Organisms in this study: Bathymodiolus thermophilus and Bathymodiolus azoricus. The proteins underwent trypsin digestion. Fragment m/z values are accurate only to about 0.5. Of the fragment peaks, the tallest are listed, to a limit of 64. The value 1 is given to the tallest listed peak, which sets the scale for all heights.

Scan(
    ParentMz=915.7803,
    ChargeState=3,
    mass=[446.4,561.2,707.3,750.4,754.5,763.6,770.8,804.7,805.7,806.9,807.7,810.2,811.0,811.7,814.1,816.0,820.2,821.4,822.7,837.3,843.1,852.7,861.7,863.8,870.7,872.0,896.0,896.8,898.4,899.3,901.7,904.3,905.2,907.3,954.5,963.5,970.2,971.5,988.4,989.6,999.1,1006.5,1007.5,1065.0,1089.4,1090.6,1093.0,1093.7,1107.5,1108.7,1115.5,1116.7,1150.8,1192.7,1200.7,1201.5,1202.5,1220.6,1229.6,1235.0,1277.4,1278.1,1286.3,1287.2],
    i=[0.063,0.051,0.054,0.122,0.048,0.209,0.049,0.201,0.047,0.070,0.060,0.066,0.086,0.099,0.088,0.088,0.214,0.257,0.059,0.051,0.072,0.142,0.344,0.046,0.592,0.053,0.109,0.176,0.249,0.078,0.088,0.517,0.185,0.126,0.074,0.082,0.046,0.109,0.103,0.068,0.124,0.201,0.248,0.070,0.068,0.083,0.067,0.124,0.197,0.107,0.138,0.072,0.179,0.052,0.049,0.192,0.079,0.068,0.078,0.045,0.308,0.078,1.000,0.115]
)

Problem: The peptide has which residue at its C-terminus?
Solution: Arginine (R).

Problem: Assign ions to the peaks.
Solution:
m/z 446.4: y(4)
m/z 561.2: y(5) +D
m/z 1006.5: y(9)
m/z 1107.5: y(10) +T
m/z 816.0: y(15)++
m/z 1115.5: b(10)
m/z 763.6: b(14)++
m/z 820.2: b(15)++ +L
m/z 870.7: b(16)++ +T
m/z 971.5: b(18)++ +SD
m/z 1093.0: b(20)++ +NE
m/z 1150.8: b(21)++ +D
m/z 1201.5: b(22)++ +T
m/z 1229.6: b(23)++ +G
m/z 1286.3: b(24)++ +I
m/z 1089.4: y(10)-H2O
m/z 1090.6: y(10)-NH3
m/z 811.0: b(15)-H2O++
m/z 861.7: b(16)-H2O++
m/z 1277.4: b(24)-H2O++

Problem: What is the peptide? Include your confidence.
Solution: {"GWSTAHNFTLPEAILTSDNEDTGIR": "high"}